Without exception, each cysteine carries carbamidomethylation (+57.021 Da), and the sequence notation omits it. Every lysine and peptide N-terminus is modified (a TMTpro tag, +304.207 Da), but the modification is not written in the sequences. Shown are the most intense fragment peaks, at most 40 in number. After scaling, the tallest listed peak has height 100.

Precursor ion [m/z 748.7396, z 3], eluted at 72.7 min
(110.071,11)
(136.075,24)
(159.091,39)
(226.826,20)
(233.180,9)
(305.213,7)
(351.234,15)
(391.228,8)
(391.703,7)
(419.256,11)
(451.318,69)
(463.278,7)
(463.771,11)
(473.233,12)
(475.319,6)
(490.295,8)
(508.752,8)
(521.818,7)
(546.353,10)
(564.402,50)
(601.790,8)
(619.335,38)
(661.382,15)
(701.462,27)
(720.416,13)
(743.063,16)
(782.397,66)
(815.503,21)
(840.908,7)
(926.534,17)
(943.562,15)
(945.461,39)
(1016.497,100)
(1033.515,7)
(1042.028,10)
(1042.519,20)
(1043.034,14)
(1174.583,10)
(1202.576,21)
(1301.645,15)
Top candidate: NAEYYAWVQNHLK (prob. 99%)
Modified residues: only the fixed ones
Molecular formula: C92[13C]14H156N22[15N]4O27
Theoretical neutral mass: 2243.1984 Da
Precursor error: -0.7 ppm
Measured neutral mass: 2243.197 Da
Order taken from the database: none
Matched peaks:
(110.071,11) imm H
(136.075,24) imm Y
(159.091,39) imm W
(226.826,20) unassigned
(233.180,9) unassigned
(305.213,7) cleaved tag
(351.234,15) y3++
(391.228,8) unassigned
(391.703,7) unassigned
(419.256,11) b1
(451.318,69) y1
(463.278,7) unassigned
(463.771,11) y5-NH3++
(473.233,12) unassigned
(475.319,6) unassigned
(490.295,8) b2
(508.752,8) unassigned
(521.818,7) y6++
(546.353,10) unassigned
(564.402,50) y2
(601.790,8) unassigned
(619.335,38) b3
(661.382,15) unassigned
(701.462,27) y3
(720.416,13) unassigned
(743.063,16) precursor-NH3+++
(782.397,66) b4
(815.503,21) y4
(840.908,7) b11++
(926.534,17) y5-NH3
(943.562,15) y5
(945.461,39) b5
(1016.497,100) b6
(1033.515,7) unassigned
(1042.028,10) unassigned
(1042.519,20) unassigned
(1043.034,14) unassigned
(1174.583,10) a7
(1202.576,21) b7
(1301.645,15) b8

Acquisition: The protease used was trypsin. Recorded on Orbitrap Fusion Lumos.